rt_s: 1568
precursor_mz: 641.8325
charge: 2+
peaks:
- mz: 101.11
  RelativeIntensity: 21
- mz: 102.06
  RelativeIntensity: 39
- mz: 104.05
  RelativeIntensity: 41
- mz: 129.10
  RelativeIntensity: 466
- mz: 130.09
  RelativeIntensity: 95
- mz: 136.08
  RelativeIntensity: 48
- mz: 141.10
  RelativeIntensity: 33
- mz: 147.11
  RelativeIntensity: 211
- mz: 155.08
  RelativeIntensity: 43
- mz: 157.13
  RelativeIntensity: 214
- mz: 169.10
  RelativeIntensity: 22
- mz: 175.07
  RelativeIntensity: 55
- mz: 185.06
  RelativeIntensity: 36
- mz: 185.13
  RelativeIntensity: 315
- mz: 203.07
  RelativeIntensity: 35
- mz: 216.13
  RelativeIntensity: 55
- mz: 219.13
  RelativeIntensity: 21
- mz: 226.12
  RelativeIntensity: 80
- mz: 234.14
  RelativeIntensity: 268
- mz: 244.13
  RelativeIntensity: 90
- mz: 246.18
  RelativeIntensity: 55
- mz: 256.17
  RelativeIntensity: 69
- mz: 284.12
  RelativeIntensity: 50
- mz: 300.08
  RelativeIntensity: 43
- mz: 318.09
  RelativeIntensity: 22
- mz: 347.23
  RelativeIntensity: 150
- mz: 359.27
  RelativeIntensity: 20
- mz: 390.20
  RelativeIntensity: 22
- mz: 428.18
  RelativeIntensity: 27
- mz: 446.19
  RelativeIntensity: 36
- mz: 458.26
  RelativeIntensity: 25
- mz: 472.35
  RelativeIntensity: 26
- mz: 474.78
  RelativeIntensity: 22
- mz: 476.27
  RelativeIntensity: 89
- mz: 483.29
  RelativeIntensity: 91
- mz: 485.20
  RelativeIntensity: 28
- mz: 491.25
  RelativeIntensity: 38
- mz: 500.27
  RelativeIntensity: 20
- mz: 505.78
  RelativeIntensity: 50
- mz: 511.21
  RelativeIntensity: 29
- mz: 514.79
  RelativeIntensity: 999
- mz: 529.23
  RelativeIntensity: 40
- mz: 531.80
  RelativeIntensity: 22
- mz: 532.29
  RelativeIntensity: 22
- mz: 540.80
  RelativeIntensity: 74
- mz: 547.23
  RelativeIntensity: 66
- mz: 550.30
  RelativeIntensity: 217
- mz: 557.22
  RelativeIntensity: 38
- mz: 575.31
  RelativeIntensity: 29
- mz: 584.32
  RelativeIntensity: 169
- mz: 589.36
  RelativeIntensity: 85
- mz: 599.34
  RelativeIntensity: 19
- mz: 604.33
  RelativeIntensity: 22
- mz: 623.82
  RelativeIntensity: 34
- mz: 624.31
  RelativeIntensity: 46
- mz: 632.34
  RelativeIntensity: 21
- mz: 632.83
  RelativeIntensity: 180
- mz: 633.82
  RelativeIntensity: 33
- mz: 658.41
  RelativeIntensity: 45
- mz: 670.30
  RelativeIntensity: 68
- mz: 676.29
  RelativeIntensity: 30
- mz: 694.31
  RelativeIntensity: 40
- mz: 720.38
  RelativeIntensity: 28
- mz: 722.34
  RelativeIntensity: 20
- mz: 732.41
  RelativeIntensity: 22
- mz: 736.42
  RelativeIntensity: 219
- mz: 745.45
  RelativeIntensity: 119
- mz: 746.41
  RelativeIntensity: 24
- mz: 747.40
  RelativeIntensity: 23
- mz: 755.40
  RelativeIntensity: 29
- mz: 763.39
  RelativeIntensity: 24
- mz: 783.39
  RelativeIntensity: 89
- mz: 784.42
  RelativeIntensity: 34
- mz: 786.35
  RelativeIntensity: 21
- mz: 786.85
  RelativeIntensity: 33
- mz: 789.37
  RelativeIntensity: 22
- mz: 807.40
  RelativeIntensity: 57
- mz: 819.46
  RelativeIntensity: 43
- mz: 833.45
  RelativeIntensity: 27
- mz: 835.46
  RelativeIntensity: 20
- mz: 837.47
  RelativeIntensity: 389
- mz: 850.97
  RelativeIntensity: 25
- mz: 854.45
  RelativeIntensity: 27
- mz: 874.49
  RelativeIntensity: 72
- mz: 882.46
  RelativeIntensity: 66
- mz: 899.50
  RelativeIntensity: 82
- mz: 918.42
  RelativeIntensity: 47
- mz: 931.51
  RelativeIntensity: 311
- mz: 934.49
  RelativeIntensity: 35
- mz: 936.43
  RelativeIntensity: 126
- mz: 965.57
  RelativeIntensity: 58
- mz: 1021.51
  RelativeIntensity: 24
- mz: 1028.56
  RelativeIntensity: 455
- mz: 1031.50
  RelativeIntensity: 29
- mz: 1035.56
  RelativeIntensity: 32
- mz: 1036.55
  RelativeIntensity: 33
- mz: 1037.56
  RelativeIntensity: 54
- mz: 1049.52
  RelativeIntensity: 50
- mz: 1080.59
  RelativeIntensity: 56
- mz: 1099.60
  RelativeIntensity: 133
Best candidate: DSDKTFLELSK
Posterior probability: 0.99
Other contenders: none in contention
Mods: none; Elemental formula: C56H91N13O21; Calculated monoisotopic mass: 1281.6452 Da; Cleavages seen: 10 of 10; Source protein: Periplasmic chaperone PpiD (Celly_0796, F0RCF1); Neutral mass: 1281.650 Da
Explained peaks:
| m/z | ion |
|---|---|
| 101.11 | imm K |
| 102.06 | imm E |
| 129.10 | y1-H2O |
| 130.09 | y1-NH3 |
| 147.11 | y1 |
| 175.07 | a2 |
| 185.06 | b2-H2O |
| 203.07 | b2 |
| 216.13 | y2-H2O |
| 234.14 | y2 |
| 300.08 | b3-H2O |
| 318.09 | b3 |
| 347.23 | y3 |
| 390.20 | internal FLE |
| 428.18 | b4-H2O |
| 446.19 | b4 |
| 458.26 | y4-H2O |
| 474.78 | y8-NH3^2 |
| 476.27 | y4 |
| 483.29 | y8^2 |
| 491.25 | internal TFLE |
| 529.23 | b5-H2O |
| 531.80 | y9-H2O^2 |
| 532.29 | y9-NH3^2 |
| 540.80 | y9^2 |
| 547.23 | b5 |
| 575.31 | y10-H2O^2 |
| 584.32 | y10^2 |
| 589.36 | y5 |
| 632.83 | parent-H2O^2 |
| 676.29 | b6-H2O |
| 694.31 | b6 |
| 736.42 | y6 |
| 789.37 | b7-H2O |
| 807.40 | b7 |
| 819.46 | y7-H2O |
| 837.47 | y7 |
| 918.42 | b8-H2O |
| 936.43 | b8 |
| 965.57 | y8 |
| 1031.50 | b9-H2O |
| 1049.52 | b9 |
| 1080.59 | y9 |
Probably mixed in: AIAPGESGELLVK, charge 2, m/z 642.37; its peaks: b2 185.13, y2 246.18, b3 256.17, y3 359.27, y4 472.35, y6 658.41, y7 745.45, y8 874.49, y9 931.51, y10 1028.56, y11 1099.60

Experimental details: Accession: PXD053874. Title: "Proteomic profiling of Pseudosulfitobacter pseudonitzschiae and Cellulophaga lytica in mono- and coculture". Species listed for the study: Cellulophaga lytica and Pseudosulfitobacter pseudonitzschiae. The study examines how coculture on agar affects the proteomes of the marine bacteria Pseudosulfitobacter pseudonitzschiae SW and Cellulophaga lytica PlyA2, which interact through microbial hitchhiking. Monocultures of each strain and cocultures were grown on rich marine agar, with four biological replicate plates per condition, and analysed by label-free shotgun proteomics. Conditions of this sample: material: cells from agar colonies; medium: RMAR agar (1.2% agar). Proteins were digested with trypsin. MS/MS on Orbitrap Exploris 480, fragmentation by HCD.